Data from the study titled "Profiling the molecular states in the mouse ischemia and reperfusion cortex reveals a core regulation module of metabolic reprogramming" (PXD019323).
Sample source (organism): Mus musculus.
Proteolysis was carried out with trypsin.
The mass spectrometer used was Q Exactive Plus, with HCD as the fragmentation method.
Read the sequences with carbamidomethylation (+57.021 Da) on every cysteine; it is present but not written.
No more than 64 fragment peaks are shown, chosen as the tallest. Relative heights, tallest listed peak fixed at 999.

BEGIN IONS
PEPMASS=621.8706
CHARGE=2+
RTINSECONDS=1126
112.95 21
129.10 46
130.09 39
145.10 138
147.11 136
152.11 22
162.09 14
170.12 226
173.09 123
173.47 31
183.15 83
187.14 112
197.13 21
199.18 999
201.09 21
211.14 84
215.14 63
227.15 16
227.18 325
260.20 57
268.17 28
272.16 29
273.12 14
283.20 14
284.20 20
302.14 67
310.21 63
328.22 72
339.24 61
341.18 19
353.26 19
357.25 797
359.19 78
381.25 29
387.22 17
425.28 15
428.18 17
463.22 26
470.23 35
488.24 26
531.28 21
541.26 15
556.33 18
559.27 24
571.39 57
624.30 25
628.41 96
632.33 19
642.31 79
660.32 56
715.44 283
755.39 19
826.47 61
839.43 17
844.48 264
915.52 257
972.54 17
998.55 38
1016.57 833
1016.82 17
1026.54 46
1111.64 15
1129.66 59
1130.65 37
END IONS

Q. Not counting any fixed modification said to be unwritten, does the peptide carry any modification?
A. Yes, record hydroxyisobutyrylation on K8.

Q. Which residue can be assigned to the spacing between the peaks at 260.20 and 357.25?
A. Difference 97.05, in line with proline (P) (residue mass 97.05).

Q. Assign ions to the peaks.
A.
  147.11 y1
  260.20 y2
  357.25 y3
  571.39 y4
  628.41 y5
  715.44 y6
  844.48 y7
  915.52 y8
  1016.57 y9
  1129.66 y10
  227.18 b2
  328.22 b3
  129.10 y1-H2O
  130.09 y1-NH3
  339.24 y3-H2O
  826.47 y7-H2O
  998.55 y9-H2O
  1111.64 y10-H2O
  556.33 y10-H2O²⁺
  310.21 b3-H2O
  381.25 b4-H2O
  199.18 a2
  145.10 TA-CO internal
  173.09 TA internal
  183.15 PL-CO internal
  187.14 IT-CO internal
  197.13 IT-H2O internal
  201.09 AE internal
  211.14 PL internal
  215.14 IT internal
  272.16 GK(hib) internal
  302.14 TAE internal
  341.18 SGK(hib)-H2O internal
  359.19 SGK(hib) internal
  425.28 K(hib)PL internal
  488.24 ESGK(hib) internal

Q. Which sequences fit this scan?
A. IITAESGK(hib)PLK
Confidence: fairly confident, 90%
Other possibilities: -

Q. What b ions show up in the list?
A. b2 and b3.